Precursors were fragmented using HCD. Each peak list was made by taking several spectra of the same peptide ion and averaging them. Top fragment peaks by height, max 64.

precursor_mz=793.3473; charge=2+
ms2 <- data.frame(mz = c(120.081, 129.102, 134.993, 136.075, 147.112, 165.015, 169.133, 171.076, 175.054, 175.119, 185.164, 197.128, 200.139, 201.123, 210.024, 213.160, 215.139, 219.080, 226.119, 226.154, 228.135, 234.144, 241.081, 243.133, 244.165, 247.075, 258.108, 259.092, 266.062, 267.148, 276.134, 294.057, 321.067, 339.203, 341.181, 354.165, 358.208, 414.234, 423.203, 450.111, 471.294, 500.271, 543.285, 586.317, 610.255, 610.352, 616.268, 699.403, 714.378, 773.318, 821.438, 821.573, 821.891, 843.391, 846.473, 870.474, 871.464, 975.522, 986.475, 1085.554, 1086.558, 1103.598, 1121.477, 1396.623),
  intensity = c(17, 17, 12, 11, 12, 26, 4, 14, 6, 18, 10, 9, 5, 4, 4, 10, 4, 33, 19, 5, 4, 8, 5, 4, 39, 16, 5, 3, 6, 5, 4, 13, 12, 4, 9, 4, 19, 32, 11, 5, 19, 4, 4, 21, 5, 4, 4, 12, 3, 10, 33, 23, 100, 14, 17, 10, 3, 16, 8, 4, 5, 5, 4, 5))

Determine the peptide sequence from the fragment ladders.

Precursor: m/z 793.3473; charge: 2+; neutral mass: 1584.680 Da.

y ladder (C-terminus first), start = water + proton (19.018):
y1 147.112: +128.094 = K
y2 244.165: +97.053 = P
y3 358.208: +114.043 = N
y4 471.294: +113.086 = L/I
y5 586.317: +115.023 = D
y6 699.403: +113.086 = L/I
y7 846.473: +147.070 = F
y8 975.522: +129.049 = E
Subtracting the last y ion from MH+: 610.17 = an unassigned stretch

Result: [610.17]EFLDLNPK, incomplete where a mass is shown. I and L are not distinguished.

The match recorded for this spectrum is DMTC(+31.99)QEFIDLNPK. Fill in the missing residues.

Gap 610.17 -> DMTC(+31.99)Q (610.173)
Whole peptide: calculated 1584.680 Da, measured 1584.680.

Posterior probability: 99%
What each peak is:
120.081	immonium F
129.102	y1-H2O+
147.112	y1+
219.080	a2+
226.154	y2-H2O+
244.165	y2+
247.075	b2+
341.181	y3-NH3+
358.208	y3+
471.294	y4+
543.285	y9-H2O++
586.317	y5+
699.403	y6+
846.473	y7+
975.522	y8+
1085.554	y9-H2O+
1086.558	y9-NH3+